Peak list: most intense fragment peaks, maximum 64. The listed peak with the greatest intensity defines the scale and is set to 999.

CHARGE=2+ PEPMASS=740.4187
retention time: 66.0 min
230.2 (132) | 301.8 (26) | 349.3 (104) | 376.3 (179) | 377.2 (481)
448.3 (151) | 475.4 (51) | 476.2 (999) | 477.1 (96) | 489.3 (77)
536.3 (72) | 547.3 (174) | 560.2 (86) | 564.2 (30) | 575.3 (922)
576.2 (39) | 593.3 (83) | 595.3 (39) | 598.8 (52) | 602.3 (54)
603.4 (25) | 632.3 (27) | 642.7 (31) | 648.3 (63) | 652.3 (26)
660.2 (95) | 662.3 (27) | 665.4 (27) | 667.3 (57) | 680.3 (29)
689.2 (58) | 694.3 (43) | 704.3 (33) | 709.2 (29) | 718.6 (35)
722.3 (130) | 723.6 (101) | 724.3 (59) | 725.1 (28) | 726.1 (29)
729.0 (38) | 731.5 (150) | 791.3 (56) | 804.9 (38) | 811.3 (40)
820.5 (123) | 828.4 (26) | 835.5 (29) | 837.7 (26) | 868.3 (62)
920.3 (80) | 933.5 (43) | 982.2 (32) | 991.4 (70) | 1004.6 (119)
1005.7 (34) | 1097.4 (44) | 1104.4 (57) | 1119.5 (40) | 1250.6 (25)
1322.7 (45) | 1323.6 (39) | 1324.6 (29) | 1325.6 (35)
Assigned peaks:
mz,ion
376.3,y1 +K(tmt)
489.3,y2 +I
689.2,y4 +EA
820.5,y5 +M
933.5,y6 +I
1004.6,y7 +A
1119.5,y8 +D
476.2,b2 +(tmt)-MD
547.3,b3 +A
660.2,b4 +I
791.3,b5 +M
920.3,b6 +E
991.4,b7 +A
1104.4,b8 +I
448.3,a2
632.3,a4
560.2,y3 or y8^2
731.5,precursor-18^2
477.1,b2+i
1005.7,y7+i
Candidate: (tmt)-MDAIMEAIK(tmt) 99%
PTMs: a TMT 6/10/11-plex tag on the N-terminus and a TMT 6/10/11-plex tag on K9; Formula: C59[13C]8H116N12[15N]2O18S2; Calculated mass: 1478.8243 Da; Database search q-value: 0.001; Protein match: Propionyl-CoA carboxylase alpha chain, mitochondrial (PCCA, P05165); Location: 124-132; Species: Homo sapiens; Measured neutral mass: 1478.823 Da; Peptide ends: one end was not made by the enzyme; Order not fixed by the main ion series: none

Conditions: The sample was prepared from Homo sapiens. Sample conditions: material: cells (streptavidin-enriched proximity-labeled proteins); genotype: doxycycline-inducible AT1R-APEX overexpression; extract: biotin-streptavidin enrichment; method: TMT multiplexed labeling, Orbitrap. The proteins underwent trypsin digestion. The fragments were produced by CID. Fragment tolerance: 0.5 m/z.